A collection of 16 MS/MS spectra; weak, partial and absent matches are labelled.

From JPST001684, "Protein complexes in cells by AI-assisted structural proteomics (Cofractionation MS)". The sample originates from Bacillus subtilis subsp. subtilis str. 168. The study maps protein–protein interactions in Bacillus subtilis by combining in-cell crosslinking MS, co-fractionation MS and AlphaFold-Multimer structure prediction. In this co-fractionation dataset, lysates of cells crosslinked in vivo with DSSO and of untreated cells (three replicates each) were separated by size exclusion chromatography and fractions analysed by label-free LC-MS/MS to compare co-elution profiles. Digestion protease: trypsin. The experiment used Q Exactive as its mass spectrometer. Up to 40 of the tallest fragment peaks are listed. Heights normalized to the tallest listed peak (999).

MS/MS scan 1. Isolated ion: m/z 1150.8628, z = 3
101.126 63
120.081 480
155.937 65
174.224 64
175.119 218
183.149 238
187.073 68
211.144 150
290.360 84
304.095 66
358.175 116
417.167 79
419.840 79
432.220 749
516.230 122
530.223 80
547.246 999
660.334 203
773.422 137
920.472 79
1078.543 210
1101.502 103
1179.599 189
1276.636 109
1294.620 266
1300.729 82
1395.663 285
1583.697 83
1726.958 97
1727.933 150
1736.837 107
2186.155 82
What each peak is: y1 at 175.119, y4 at 432.220, y5 at 547.246, y6 at 660.334, y7 at 773.422, y8 at 920.472, y10 at 1078.543, y11 at 1179.599, y12 at 1294.620, y13 at 1395.663, y16 at 1736.837, b4 at 417.167, b5 at 516.230, b10 at 1101.502, y3-NH3 at 358.175, y5-NH3 at 530.223, y12-H2O at 1276.636, internal PI-CO at 183.149, internal GE at 187.073, internal PI at 211.144, imm. F at 120.081
Suggested sequence: ETGEVKDQDVFM(+15.99)GDFPIMTDTGTFIIN(+0.98)GAER
Est. probability: 0.75
Could also be: ETGEVKDQDVFMGDFPIM(+15.99)TDTGTFIIN(+0.98)GAER 0.15
Measured neutral mass: 3449.567 Da

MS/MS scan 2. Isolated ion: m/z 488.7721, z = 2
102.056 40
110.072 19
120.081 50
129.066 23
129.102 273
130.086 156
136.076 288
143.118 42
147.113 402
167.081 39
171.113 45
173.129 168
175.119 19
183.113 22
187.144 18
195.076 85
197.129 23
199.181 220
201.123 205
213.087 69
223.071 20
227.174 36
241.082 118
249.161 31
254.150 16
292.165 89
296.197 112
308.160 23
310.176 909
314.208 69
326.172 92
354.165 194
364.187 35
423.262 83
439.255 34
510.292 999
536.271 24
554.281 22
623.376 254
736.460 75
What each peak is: y1 at 147.113, y2 at 310.176, y3 at 423.262, y4 at 510.292, y5 at 623.376, y6 at 736.460, b2 at 241.082, b3 at 354.165, b5 at 554.281, y1-H2O at 129.102, y1-NH3 at 130.086, y2-H2O at 292.165, b2-H2O at 223.071, b5-H2O at 536.271, a1 at 102.056, a2 at 213.087, a3 at 326.172, internal IS-CO at 173.129, internal IS-H2O at 183.113, internal LI-CO at 199.181, internal IS at 201.123, internal LI at 227.174, internal LIS-H2O at 296.197, internal LIS at 314.208, internal SIY at 364.187, imm. Y at 136.076
Suggested sequence: EE(-18.01)LISIYK
Est. probability: 0.45
Could also be: E(-18.01)ELISIYK 0.45
Measured neutral mass: 975.530 Da

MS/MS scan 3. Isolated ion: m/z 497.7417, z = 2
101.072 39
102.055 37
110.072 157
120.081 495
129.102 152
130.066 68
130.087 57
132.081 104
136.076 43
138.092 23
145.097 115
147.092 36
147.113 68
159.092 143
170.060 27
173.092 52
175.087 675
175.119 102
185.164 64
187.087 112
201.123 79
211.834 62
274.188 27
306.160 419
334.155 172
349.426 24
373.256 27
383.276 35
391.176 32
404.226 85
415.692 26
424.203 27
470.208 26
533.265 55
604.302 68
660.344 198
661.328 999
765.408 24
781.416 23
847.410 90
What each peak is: y1 at 175.119, y3 at 404.226, y4 at 533.265, y5 at 604.302, y6 at 661.328, y7 at 847.410, y7++ at 424.203, b2 at 334.155, b3 at 391.176, y7-NH3++ at 415.692, a2 at 306.160, imm. Q at 101.072, imm. F at 120.081, imm. W at 159.092
Suggested sequence: FWGAQ(+0.98)TQR
Est. probability: 0.95
PTMs: deamidation on Q5
Bonds covered: 6 of 7
Measured neutral mass: 993.469 Da
Order not shown by the fragments: T6-Q7

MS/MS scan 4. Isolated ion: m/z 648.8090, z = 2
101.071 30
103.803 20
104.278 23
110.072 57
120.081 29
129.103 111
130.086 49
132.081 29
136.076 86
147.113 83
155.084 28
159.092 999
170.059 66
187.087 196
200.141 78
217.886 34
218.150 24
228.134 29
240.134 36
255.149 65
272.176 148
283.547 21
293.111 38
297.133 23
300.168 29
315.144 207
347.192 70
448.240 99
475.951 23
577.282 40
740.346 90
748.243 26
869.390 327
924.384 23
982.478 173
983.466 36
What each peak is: no assignments
Suggested sequence: unknown
Measured neutral mass: 1295.603 Da

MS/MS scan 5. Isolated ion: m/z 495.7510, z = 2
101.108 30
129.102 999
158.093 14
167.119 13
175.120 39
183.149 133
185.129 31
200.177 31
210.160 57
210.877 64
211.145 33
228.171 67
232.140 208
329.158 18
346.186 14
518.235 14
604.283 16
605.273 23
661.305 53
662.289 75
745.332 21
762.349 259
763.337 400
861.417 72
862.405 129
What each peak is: y1 at 175.120, y2 at 232.140, y3 at 346.186, y5 at 518.235, y6 at 605.273, y7 at 662.289, y8 at 763.337, y9 at 862.405, b2 at 228.171, y1-NH3 at 158.093, y3-NH3 at 329.158, y8-H2O at 745.332, b2-H2O at 210.160, b2-NH3 at 211.145, a1 at 101.108, a2 at 200.177
Suggested sequence: KVTGSGN(+0.98)NGR
Est. probability: 0.80
Could also be: KVTGSGNN(+0.98)GR 0.15
Measured neutral mass: 989.487 Da

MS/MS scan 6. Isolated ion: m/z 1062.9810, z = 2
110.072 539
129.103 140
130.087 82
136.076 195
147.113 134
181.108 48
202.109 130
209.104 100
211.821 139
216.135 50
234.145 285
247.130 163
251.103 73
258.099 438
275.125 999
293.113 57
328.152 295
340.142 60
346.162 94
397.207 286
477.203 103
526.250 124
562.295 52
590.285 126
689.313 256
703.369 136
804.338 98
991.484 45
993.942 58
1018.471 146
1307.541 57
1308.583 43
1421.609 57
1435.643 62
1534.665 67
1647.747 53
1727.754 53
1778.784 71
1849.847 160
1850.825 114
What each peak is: y1 at 147.113, y2 at 234.145, y3 at 397.207, y4 at 526.250, y5 at 689.313, y6 at 804.338, y8 at 1018.471, y10 at 1307.541, y12 at 1534.665, y13 at 1647.747, y14 at 1778.784, y15 at 1849.847, y16++ at 993.942, b2 at 275.125, b3 at 346.162, b4 at 477.203, b5 at 590.285, b6 at 703.369, b12 at 1435.643, b14 at 1727.754, y1-H2O at 129.103, y1-NH3 at 130.087, y2-H2O at 216.135, b3-H2O at 328.152, a2 at 247.130, internal HA-CO at 181.108, internal HA at 209.104, internal YS at 251.103, internal YE at 293.113, internal HAM at 340.142, imm. H at 110.072, imm. Y at 136.076
Suggested sequence: HHAMLLNC[+71.0371]DTLDYEYSK isolated at M+1
Est. probability: 0.90
Measured neutral mass: 2123.947 Da (M+1 peak)

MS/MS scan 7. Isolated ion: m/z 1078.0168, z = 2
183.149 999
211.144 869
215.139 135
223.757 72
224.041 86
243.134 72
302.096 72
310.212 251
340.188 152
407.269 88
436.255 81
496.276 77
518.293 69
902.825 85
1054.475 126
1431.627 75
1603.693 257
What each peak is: no assignments
Suggested sequence: no confident match
Measured neutral mass: 2154.019 Da

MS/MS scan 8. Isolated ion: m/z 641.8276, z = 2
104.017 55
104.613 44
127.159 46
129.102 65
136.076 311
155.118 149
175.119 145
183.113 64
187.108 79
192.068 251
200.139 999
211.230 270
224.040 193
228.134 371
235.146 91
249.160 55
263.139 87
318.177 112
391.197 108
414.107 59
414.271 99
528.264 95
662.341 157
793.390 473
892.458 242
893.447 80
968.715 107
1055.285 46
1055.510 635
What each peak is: y1 at 175.119, y2 at 318.177, y5 at 662.341, y6 at 793.390, y7 at 892.458, y8 at 1055.510, y8++ at 528.264, b2 at 228.134, b3 at 391.197, a2 at 200.139, internal YV-CO at 235.146, internal YV at 263.139, imm. Y at 136.076
Suggested sequence: NIYVMSKEE(+14.02)R
Est. probability: 0.80
Could also be: NIYVMSKE(+14.02)ER 0.10
Measured neutral mass: 1281.641 Da

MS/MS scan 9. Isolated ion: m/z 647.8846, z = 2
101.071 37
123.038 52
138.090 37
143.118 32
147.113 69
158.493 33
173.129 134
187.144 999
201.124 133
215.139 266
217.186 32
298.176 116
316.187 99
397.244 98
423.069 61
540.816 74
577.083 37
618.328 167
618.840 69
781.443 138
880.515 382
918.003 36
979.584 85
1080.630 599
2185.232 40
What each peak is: y1 at 147.113, y6 at 781.443, y7 at 880.515, y8 at 979.584, y9 at 1080.630, y9++ at 540.816, b2 at 215.139, b3 at 316.187, b3-H2O at 298.176, b4-H2O at 397.244, a2 at 187.144, internal TV-CO at 173.129, internal TV at 201.124
Suggested sequence: TITVVVE(+14.02)TYKK
Est. probability: 0.80
Could also be: TITVVVETYK(+14.02)K 0.05; something unlisted 0.15
Measured neutral mass: 1293.755 Da

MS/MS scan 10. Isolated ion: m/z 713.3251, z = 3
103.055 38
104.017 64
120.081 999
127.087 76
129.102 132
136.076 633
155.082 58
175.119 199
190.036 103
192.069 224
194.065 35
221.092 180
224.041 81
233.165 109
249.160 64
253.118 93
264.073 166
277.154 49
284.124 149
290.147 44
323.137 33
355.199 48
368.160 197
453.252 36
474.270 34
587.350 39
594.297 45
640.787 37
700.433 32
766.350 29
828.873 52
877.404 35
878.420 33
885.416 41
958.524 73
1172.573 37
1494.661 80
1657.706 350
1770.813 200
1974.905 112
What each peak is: y1 at 175.119, y5 at 594.297, y7 at 766.350, y11++ at 640.787, y13 at 1494.661, y14 at 1657.706, y15 at 1770.813, y17 at 1974.905, b2 at 221.092, b3 at 368.160, y15-NH3++ at 877.404, internal IY-CO at 249.160, internal IY at 277.154, imm. F at 120.081, imm. Y at 136.076
Suggested sequence: YGFIYVDRDNEGN(+0.98)GTFNR
Est. probability: 0.75
Could also be: YGFIYVDRDNEGNGTFN(+0.98)R 0.25
Measured neutral mass: 2136.953 Da

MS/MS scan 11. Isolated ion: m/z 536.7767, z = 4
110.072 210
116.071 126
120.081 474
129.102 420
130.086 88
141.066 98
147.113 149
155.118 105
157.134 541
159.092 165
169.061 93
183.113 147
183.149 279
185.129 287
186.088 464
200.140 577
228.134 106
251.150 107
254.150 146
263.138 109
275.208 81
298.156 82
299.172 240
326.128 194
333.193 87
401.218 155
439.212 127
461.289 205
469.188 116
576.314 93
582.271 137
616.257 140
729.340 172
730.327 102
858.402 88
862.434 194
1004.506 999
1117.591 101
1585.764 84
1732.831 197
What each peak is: y1 at 147.113, y2 at 275.208, y3 at 461.289, y4 at 576.314, y8 at 1004.506, y9 at 1117.591, y13 at 1585.764, y14 at 1732.831, b2 at 185.129, b3 at 299.172, y1-H2O at 129.102, y1-NH3 at 130.086, y14-NH3++ at 858.402, a2 at 157.134, internal AN at 186.088, internal NL-CO at 200.140, internal NL at 228.134, internal HI at 251.150, internal GMH at 326.128, internal GMHI at 439.212, internal E(+14.02)GMH at 469.188, imm. H at 110.072, imm. F at 120.081, imm. W at 159.092
Suggested sequence: IANLFE(+14.02)GMHIPTTEDWKK
Est. probability: 0.85
Could also be: something unlisted 0.15
PTMs: methylation on E6
Bonds covered: 10 of 17
Measured neutral mass: 2143.078 Da
Order not shown by the fragments: I1-A2, E6-H9, P11-E14

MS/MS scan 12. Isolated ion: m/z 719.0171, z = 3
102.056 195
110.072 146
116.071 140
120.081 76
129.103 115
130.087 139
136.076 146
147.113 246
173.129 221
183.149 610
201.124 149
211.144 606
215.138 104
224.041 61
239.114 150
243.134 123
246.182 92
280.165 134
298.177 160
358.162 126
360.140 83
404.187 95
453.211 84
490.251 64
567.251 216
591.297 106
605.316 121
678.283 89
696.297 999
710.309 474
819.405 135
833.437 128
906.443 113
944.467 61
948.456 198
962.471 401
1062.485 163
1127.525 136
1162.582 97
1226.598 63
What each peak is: y1 at 147.113, y2 at 246.182, y4 at 490.251, y5 at 591.297, y7 at 819.405, y8 at 962.471, y10 at 1162.582, b2 at 239.114, b4 at 453.211, b5 at 567.251, b6 at 696.297, b8 at 906.443, y1-H2O at 129.103, y1-NH3 at 130.087, y8-H2O at 944.467, b6-H2O at 678.283, b10-H2O at 1062.485, internal TV-CO at 173.129, internal PL-CO at 183.149, internal TV at 201.124, internal PL at 211.144, internal LT at 215.138, internal PLS-H2O at 280.165, internal PLS at 298.177, imm. E at 102.056, imm. H at 110.072
Suggested sequence: HTVDNEPLSSLE(+14.02)DLTDEVK
Est. probability: 0.70
Could also be: HTVDNEPLSSLED(+14.02)LTDEVK 0.15; something unlisted 0.15
Measured neutral mass: 2154.029 Da

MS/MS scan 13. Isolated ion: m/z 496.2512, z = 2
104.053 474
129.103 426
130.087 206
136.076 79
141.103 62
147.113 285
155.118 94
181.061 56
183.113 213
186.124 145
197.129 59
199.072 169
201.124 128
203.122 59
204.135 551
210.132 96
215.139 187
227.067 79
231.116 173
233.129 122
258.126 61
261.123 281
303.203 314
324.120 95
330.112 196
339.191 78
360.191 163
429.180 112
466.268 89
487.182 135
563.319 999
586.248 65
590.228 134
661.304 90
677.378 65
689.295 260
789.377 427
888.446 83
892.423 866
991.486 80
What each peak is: y1 at 147.113, y2 at 204.135, y3 at 303.203, y4 at 466.268, y5 at 563.319, y8 at 892.423, b2 at 231.116, b4 at 429.180, b6 at 689.295, y1-H2O at 129.103, y1-NH3 at 130.087, y2-H2O at 186.124, a2 at 203.122, a6 at 661.304, prec at 991.486, internal T(-18.01)D-H2O at 181.061, internal T(-18.01)D at 199.072, internal PY-CO at 233.129, internal PY at 261.123, internal MT(-18.01)D at 330.112, internal PYV at 360.191, imm. M at 104.053, imm. Y at 136.076
Suggested sequence: VMT(-18.01)DPYVGK
Est. probability: 0.55
Could also be: VMTD(-18.01)PYVGK 0.35
Measured neutral mass: 990.488 Da

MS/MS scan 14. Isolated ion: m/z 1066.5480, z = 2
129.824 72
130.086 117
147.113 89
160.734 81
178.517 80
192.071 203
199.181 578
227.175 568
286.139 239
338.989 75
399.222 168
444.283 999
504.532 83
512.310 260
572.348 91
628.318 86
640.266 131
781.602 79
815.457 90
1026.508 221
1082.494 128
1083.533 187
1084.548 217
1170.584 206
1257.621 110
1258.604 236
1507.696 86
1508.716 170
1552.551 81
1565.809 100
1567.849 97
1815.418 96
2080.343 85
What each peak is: y1 at 147.113, y4 at 444.283, y5 at 572.348, y9 at 1026.508, y10 at 1083.533, y11 at 1170.584, y12 at 1257.621, y14 at 1507.696, b2 at 227.175, b5 at 512.310, y1-NH3 at 130.086, a2 at 199.181, internal LGD at 286.139, internal ILGD at 399.222
Suggested sequence: IILGDLSYSSGPNN(+0.98)QQPSIK
Est. probability: 0.35
Could also be: IILGDLSYSSGPN(+0.98)NQQPSIK 0.35; IILGDLSYSSGPNNQ(+0.98)QPSIK 0.25
Measured neutral mass: 2131.081 Da

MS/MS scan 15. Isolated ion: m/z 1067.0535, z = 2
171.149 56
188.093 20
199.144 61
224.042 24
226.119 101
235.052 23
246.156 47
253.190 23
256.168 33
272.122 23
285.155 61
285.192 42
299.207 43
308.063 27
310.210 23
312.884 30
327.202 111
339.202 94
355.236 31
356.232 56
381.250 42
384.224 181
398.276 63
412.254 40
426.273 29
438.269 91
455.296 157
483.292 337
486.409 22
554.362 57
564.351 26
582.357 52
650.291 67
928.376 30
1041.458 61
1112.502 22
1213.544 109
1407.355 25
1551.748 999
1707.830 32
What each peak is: y2 at 246.156, y6 at 650.291, y8 at 928.376, y9 at 1041.458, y10 at 1112.502, y11 at 1213.544, y14 at 1551.748, y16 at 1707.830, b2 at 199.144, b4 at 327.202, b5 at 426.273, b6 at 483.292, b7 at 582.357, b7-H2O at 564.351, a2 at 171.149, a4 at 299.207, a5 at 398.276, a6 at 455.296, a7 at 554.362, internal PQ at 226.119, internal VGV at 256.168, internal AGVG at 285.155, internal PQI at 339.202, internal VPQI at 438.269
Suggested sequence: VVAGVGVPQITAIYDCATEAR
Est. probability: 0.90
Measured neutral mass: 2132.092 Da

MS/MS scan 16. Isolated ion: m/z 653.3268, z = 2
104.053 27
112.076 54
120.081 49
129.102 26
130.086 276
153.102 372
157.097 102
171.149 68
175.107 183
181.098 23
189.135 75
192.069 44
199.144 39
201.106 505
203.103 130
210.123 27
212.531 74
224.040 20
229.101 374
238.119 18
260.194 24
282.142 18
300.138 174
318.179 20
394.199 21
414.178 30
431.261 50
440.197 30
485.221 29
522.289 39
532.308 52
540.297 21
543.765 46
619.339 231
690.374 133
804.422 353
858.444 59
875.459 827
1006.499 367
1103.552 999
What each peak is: y1 at 189.135, y2 at 318.179, y3 at 431.261, y4 at 532.308, y5 at 619.339, y6 at 690.374, y7 at 804.422, y8 at 875.459, y9 at 1006.499, y10 at 1103.552, b2 at 203.103, y7-NH3++ at 394.199, y10-NH3++ at 543.765, b3-H2O at 282.142, a2 at 175.107, internal PM-CO at 201.106, internal PM at 229.101, internal PMA at 300.138, internal PMAN at 414.178, internal PMANA at 485.221, imm. M at 104.053
Suggested sequence: TTPMANASTIER(+14.02)
Est. probability: 0.65
Could also be: TTPMANASTIE(+14.02)R 0.20
Measured neutral mass: 1304.639 Da